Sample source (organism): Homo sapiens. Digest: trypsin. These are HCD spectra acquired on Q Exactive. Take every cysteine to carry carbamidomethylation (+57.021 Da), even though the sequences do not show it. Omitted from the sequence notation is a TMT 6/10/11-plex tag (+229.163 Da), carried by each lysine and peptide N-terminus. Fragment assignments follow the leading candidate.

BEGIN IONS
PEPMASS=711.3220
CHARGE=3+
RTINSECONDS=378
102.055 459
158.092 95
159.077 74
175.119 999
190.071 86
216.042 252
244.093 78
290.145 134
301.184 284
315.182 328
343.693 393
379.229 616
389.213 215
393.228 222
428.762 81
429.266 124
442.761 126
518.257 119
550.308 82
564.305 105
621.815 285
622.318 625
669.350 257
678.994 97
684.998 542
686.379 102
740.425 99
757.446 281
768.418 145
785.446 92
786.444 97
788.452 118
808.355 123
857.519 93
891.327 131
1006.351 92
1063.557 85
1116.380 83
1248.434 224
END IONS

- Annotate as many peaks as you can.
  - 175.119: y1 +R
- 290.145: y2 +D
- 389.213: y3 +V
- 518.257: y4 +E
- 1248.434: y10
- 315.182: b3^2 +RNE
- 686.379: b4 +G
- 343.693: b4^2
- 785.446: b5 +V
- 393.228: b5^2
- 442.761: b6^2 +V
- 564.305: b9^2 +GGE
- 621.815: b10^2 +D
- 158.092: y1-17
- 1116.380: y8-18
- 669.350: b4-17
- 768.418: b5-17
- 757.446: a5
- 244.093: internal-NE
- 102.055: Imm-E
- 216.042: Imm-Y(ph)

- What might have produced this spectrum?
  RNEGVVGGEDY[Phospho]EEVDR
Reliability: secure, 99%

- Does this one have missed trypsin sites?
  The number of missed sites is 1: after R1.

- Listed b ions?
  b3, b4, b5, b6, b9 and b10.

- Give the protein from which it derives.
  E3 ubiquitin-protein ligase ZNF598 (ZNF598, Q86UK7), residues 296 to 311.